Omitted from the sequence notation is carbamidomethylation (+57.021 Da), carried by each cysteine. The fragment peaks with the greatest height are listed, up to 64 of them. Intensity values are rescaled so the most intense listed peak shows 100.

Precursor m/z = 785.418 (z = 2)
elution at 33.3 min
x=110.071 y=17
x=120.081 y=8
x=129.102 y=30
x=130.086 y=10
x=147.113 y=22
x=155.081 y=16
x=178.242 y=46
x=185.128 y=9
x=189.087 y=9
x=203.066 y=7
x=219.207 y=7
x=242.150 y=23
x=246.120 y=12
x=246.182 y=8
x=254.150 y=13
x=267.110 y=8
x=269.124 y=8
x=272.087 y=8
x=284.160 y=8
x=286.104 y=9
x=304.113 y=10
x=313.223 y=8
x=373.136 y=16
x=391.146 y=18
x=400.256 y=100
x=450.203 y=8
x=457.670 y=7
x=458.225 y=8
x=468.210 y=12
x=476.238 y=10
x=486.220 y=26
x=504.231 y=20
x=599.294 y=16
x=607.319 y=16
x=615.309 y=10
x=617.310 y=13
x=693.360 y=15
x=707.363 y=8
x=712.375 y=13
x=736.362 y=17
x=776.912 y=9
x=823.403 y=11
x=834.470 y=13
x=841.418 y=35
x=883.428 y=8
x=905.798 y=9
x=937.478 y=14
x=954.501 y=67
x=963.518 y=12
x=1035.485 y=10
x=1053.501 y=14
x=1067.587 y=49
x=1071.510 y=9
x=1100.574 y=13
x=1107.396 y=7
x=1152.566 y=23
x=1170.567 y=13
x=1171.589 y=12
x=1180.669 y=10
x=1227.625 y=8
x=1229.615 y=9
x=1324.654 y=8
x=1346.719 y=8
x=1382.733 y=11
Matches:
1. IAGVEHEFSTVPGVK (prob. 0.99)
Mods: none | Molecular formula: C71H112N18O22 | Matched intensity: 40% | Source protein: DNA-directed RNA polymerase subunit alpha (rpoA, A0A0H5B2R0) | Position in protein: 59-73
Peak identities:
110.071 → imm H
120.081 → imm F
129.102 → y1-H2O
130.086 → y1-NH3
147.113 → y1
185.128 → b2
242.150 → b3
246.182 → y2
254.150 → internal VPG
400.256 → y4
607.319 → b6
615.309 → y11^2
693.360 → y13^2
736.362 → b7
834.470 → y8
883.428 → b8
963.518 → y9
1053.501 → b10-H2O
1071.510 → b10
1100.574 → y10
1152.566 → b11-H2O
1229.615 → y11
1324.654 → b13
Looks chimeric with: TSDSLIIELNNHSK, 2+, precursor 785.91. Ions: b2 189.087, b3 304.113, b4 391.146, b5 504.231, b6 617.310, y6 712.375, y7 841.418, y8 954.501, y9 1067.587, y10 1180.669, y12 1382.733

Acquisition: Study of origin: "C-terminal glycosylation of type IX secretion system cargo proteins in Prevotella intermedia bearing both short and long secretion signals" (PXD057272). Sample source (organism): Prevotella intermedia ATCC 25611 = DSM 20706. Experimental condition: strain: ATCC 25611; medium: brain-heart infusion and tryptic soy broth with hemin, vitamin K and cysteine; time: 24 h growth. The protein sample was treated with trypsin for digestion. Recorded on Orbitrap Fusion Lumos.